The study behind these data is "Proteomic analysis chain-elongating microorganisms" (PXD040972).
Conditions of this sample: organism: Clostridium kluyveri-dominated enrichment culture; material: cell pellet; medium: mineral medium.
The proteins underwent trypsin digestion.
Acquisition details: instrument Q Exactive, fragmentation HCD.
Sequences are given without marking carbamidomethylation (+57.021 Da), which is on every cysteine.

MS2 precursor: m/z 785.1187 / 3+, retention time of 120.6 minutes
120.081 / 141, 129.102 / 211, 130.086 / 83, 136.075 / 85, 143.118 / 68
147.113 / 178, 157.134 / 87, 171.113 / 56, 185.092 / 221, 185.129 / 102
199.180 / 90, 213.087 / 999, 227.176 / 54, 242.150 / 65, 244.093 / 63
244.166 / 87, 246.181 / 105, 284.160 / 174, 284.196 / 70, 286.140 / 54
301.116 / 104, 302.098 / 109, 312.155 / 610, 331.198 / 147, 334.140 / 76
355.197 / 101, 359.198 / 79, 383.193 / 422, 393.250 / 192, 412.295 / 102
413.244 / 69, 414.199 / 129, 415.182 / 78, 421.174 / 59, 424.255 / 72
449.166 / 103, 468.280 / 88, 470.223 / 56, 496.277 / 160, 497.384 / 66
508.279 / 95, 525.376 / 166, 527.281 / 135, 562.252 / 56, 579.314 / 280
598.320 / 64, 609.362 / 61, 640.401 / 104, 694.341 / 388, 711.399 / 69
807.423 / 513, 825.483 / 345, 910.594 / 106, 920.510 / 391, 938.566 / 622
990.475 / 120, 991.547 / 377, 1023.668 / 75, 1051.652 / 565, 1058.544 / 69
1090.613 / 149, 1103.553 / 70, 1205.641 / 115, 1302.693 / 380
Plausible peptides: {"KVALIDQGLIPDVAILDADFVK": 0.99}
Modified residues: none; Chemical formula: C109H181N25O32; Monoisotopic mass: 2352.3304 Da; Intensity explained: 82%; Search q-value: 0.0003; Precursor neutral mass: 2352.334 Da
Assignments:
120.081 immonium F
129.102 y1-H2O
130.086 y1-NH3
143.118 VA-CO internal
147.113 y1
171.113 VA internal
185.092 PD-CO internal
199.180 LI-CO internal
213.087 PD internal
227.176 LI internal
244.093 DQ internal
246.181 y2
284.196 VAL internal
286.140 DVA internal
301.116 DQG internal
302.098 DAD internal
312.155 PDV internal
334.140 ADF internal
383.193 PDVA internal
393.250 y3
412.295 b4
413.244 b8^2
414.199 IDQG internal
415.182 LDAD internal
449.166 DADF internal
496.277 y9^2
497.384 a5
508.279 y4
525.376 b5
579.314 y5
609.362 PDVAIL internal
640.401 b6
694.341 y6
807.423 y7
825.483 b8
920.510 y8
938.566 b9
991.547 y9
1051.652 b10
1090.613 y10
1205.641 y11
1302.693 y12
Probable co-eluting peptide: LAGISIPSDAVILLSEQTDVSPK (3+), giving b2 185.129, b3 242.150, y2 244.166, y3 331.198, y9 990.475, y10 1103.553